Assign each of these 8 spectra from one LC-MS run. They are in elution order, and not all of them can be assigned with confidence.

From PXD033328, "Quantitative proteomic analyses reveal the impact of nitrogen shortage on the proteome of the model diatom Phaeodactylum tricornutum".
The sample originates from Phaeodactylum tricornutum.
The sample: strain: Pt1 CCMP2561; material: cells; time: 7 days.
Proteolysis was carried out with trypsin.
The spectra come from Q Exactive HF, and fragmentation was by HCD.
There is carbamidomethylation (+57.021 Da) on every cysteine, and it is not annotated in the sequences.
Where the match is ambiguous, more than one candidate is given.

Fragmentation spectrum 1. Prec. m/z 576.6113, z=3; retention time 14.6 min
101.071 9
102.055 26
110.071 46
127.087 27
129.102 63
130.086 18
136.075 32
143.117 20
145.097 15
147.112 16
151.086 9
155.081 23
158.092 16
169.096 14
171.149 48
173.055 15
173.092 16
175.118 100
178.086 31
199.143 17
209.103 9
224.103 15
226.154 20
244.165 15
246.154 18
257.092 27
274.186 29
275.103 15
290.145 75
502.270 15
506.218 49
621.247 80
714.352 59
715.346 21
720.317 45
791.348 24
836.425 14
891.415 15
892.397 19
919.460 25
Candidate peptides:
- VVAAHADTATAVDTDDR	0.99
Matched intensity: 54%
Bond coverage: 8 of 16
Peak identities: 175.118 is y(1) | 290.145 is y(2) | 506.218 is y(4) | 621.247 is y(5) | 720.317 is y(6) | 791.348 is y(7) | 892.397 is y(8) | 199.143 is b(2) | 836.425 is b(9) | 158.092 is y(1)-NH3 | 919.460 is b(10)-H2O | 171.149 is a(2) | 145.097 is TA-CO internal | 155.081 is TA-H2O internal | 173.092 is TA internal | 209.103 is AH internal | 110.071 is immonium H

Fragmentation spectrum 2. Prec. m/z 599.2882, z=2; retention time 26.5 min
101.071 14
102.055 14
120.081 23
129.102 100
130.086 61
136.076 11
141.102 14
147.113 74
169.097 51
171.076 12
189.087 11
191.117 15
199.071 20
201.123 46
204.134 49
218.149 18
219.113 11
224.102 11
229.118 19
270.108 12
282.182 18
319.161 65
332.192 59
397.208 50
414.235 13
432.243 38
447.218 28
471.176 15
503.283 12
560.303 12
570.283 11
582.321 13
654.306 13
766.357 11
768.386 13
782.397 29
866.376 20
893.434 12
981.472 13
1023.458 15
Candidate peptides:
- DLVNEDYTTK	0.60
- something unlisted	0.40
Peak identities: 147.113 is y(1) | 229.118 is b(2) | 129.102 is y(1)-H2O | 130.086 is y(1)-NH3 | 201.123 is a(2) | 102.055 is immonium E | 136.076 is immonium Y

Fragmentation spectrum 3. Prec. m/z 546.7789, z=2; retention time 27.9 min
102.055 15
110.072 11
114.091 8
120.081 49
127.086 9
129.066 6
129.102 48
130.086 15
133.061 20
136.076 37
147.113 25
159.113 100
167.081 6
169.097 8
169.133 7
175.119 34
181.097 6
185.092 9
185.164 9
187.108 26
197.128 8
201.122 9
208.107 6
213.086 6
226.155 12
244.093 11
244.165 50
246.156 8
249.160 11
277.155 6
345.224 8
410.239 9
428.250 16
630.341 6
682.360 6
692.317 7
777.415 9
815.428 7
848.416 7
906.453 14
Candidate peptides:
- SVEFTTPSPK	0.90
Matched intensity: 63%
Bond coverage: 6 of 9
Peak identities: 147.113 is y(1) | 244.165 is y(2) | 428.250 is y(4) | 630.341 is y(6) | 777.415 is y(7) | 906.453 is y(8) | 187.108 is b(2) | 129.102 is y(1)-H2O | 130.086 is y(1)-NH3 | 226.155 is y(2)-H2O | 410.239 is y(4)-H2O | 169.097 is b(2)-H2O | 159.113 is a(2) | 167.081 is PS-H2O internal | 185.092 is PS internal | 102.055 is immonium E | 120.081 is immonium F

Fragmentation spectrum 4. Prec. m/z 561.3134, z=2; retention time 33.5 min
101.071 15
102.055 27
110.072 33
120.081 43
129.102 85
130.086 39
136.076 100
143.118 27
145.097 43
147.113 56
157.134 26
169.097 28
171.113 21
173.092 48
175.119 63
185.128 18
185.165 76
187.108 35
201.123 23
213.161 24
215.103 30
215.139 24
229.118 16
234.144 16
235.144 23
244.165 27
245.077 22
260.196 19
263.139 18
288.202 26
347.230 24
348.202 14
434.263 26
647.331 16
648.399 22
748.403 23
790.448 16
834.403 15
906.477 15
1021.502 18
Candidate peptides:
- IVYVIDNASK	0.90
Matched intensity: 33%
Bond coverage: 4 of 9
Peak identities: 147.113 is y(1) | 234.144 is y(2) | 647.331 is y(6) | 213.161 is b(2) | 129.102 is y(1)-H2O | 130.086 is y(1)-NH3 | 185.165 is a(2) | 136.076 is immonium Y
Looks chimeric with: VDEETLSSLK/2 at m/z 560.79, with 215.103 is b(2) | 260.196 is y(2) | 347.230 is y(3) | 434.263 is y(4) | 906.477 is y(8) | 1021.502 is y(9)

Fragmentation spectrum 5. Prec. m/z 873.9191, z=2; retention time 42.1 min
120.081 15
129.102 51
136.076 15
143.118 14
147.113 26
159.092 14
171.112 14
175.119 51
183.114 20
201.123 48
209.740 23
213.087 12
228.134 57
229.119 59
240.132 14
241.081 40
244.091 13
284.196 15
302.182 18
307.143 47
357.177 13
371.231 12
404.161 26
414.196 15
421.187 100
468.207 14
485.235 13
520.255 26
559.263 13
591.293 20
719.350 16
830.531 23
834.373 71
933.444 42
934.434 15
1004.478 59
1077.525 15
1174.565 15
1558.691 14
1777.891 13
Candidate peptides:
- GAVEEGSIAVDQAVNCK	0.99
Matched intensity: 71%
Bond coverage: 11 of 16
Peak identities: 147.113 is y(1) | 307.143 is y(2) | 421.187 is y(3) | 520.255 is y(4) | 591.293 is y(5) | 719.350 is y(6) | 834.373 is y(7) | 933.444 is y(8) | 1004.478 is y(9) | 228.134 is b(3) | 357.177 is b(4) | 129.102 is y(1)-H2O | 404.161 is y(3)-NH3 | 468.207 is b(5)-H2O | 143.118 is AV-CO internal | 171.112 is AV internal | 183.114 is SI-H2O internal | 201.123 is SI internal | 229.119 is VE internal | 244.091 is DQ internal | 284.196 is IAV internal | 371.231 is SIAV internal | 414.196 is AVDQ internal

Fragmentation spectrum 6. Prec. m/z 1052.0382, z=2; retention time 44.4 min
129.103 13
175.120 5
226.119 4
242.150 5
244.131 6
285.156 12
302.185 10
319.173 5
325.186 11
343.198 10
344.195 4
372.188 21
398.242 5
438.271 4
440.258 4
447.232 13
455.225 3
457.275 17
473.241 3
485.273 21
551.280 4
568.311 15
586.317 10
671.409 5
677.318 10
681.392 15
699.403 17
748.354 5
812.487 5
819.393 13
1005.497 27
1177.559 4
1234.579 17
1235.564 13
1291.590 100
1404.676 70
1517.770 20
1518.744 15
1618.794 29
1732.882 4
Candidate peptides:
- DKGAITIIGGGDSVAATEQSGR	0.99
Matched intensity: 85%
Bond coverage: 15 of 21
Peak identities: 175.120 is y(1) | 319.173 is y(3) | 447.232 is y(4) | 677.318 is y(6) | 748.354 is y(7) | 819.393 is y(8) | 1005.497 is y(10) | 1177.559 is y(12) | 1234.579 is y(13) | 1291.590 is y(14) | 1404.676 is y(15) | 1517.770 is y(16) | 1618.794 is y(17) | 244.131 is b(2) | 372.188 is b(4) | 485.273 is b(5) | 586.317 is b(6) | 699.403 is b(7) | 812.487 is b(8) | 226.119 is b(2)-H2O | 568.311 is b(6)-H2O | 681.392 is b(7)-H2O | 344.195 is a(4) | 457.275 is a(5) | 671.409 is a(7) | 242.150 is GAI internal | 285.156 is IGGG internal | 343.198 is GAIT internal

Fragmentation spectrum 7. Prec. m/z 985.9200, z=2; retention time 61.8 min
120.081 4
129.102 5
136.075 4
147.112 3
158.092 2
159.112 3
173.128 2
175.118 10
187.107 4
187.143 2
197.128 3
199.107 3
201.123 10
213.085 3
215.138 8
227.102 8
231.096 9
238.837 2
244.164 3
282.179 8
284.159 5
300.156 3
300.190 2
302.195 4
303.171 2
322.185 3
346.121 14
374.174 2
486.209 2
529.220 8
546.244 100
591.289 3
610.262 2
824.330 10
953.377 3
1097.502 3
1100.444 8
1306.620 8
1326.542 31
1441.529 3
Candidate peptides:
- VSLTEDPEFEYDPCNR	0.90
Matched intensity: 83%
Bond coverage: 8 of 15
Peak identities: 175.118 is y(1) | 546.244 is y(4) | 824.330 is y(6) | 953.377 is y(7) | 1100.444 is y(8) | 1326.542 is y(10) | 187.107 is b(2) | 300.190 is b(3) | 158.092 is y(1)-NH3 | 529.220 is y(4)-NH3 | 282.179 is b(3)-H2O | 159.112 is a(2) | 173.128 is SL-CO internal | 187.143 is LT-CO internal | 197.128 is LT-H2O internal | 199.107 is PE-CO internal | 201.123 is SL internal | 213.085 is DP internal | 215.138 is LT internal | 227.102 is PE internal | 231.096 is TE internal | 346.121 is TED internal | 120.081 is immonium F | 136.075 is immonium Y

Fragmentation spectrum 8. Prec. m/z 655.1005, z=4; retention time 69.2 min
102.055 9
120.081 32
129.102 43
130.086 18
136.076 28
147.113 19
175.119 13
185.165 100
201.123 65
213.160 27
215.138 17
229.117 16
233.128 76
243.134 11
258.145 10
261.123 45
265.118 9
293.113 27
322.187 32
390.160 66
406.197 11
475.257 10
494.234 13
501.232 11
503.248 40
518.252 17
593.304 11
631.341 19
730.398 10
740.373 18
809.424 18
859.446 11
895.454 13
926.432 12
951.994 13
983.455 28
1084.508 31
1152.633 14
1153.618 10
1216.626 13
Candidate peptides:
- LVPYEIISDKDKPM(+15.99)IEVIQNEK	0.90
Matched intensity: 42%
Bond coverage: 8 of 21
Peak identities: 147.113 is y(1) | 518.252 is y(4) | 631.341 is y(5) | 859.446 is y(7) | 1216.626 is y(10) | 895.454 is y(15) 2+ | 951.994 is y(16) 2+ | 213.160 is b(2) | 129.102 is y(1)-H2O | 130.086 is y(1)-NH3 | 258.145 is y(2)-H2O | 501.232 is y(4)-NH3 | 1152.633 is y(10)-CH4SO | 185.165 is a(2) | 406.197 is YEI internal | 503.248 is PYEI internal | 102.055 is immonium E | 136.076 is immonium Y